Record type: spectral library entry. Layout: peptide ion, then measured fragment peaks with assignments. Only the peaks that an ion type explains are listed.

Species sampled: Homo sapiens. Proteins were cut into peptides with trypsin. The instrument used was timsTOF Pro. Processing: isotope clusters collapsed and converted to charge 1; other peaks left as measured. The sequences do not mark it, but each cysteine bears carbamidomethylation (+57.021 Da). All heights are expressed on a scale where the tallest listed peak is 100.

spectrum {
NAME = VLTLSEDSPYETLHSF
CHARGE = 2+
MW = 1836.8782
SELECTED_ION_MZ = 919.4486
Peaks
993.468 / 100.0 "y8"
314.204 / 67.2 "b3"
409.279 / 57.6 "b4-H2O"
1448.736 / 50.8 "b13"
1080.495 / 44.1 "y9"
910.953 / 39.2 "p-H2O++ isotope"
1625.738 / 34.4 "y14"
604.305 / 30.1 "y5"
1195.530 / 29.5 "y10"
1324.577 / 27.4 "y11"
758.394 / 27.2 "b7"
296.195 / 26.7 "b3-H2O"
514.323 / 24.5 "b5"
1411.618 / 24.2 "y12"
910.458 / 21.6 "p-H2O++"
827.415 / 19.6 "b8-H2O"
643.366 / 19.0 "b6"
503.263 / 16.9 "y4"
431.218 / 15.4 "internal-TLSE"
390.182 / 14.0 "y3"
733.355 / 13.6 "y6"
741.359 / 12.5 "internal-PYETLH"
715.340 / 11.7 "y6-H2O"
1607.741 / 10.3 "y14-H2O"
}
Reliability: 0.99

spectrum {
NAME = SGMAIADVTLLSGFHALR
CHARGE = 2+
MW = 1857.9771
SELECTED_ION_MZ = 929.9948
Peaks
787.414 / 100.0 "y7"
347.135 / 89.9 "b4"
643.363 / 74.2 "y5"
276.102 / 62.8 "b3"
496.298 / 49.2 "y4"
700.387 / 47.4 "y6"
900.519 / 46.6 "y8"
460.215 / 44.5 "b5"
792.445 / 33.7 "y15++"
300.156 / 29.6 "internal-IAD"
329.126 / 28.8 "b4-H2O"
770.389 / 27.9 "y7-NH3"
883.471 / 27.6 "y8-NH3"
432.224 / 23.5 "a5"
342.155 / 22.6 "internal-GFH"
1013.578 / 22.1 "y9"
920.987 / 20.4 "p-H2O++"
628.276 / 20.0 "b7-H2O"
1097.620 / 20.0 "y10-NH3"
286.140 / 16.9 "internal-ADV"
}
Reliability: 0.98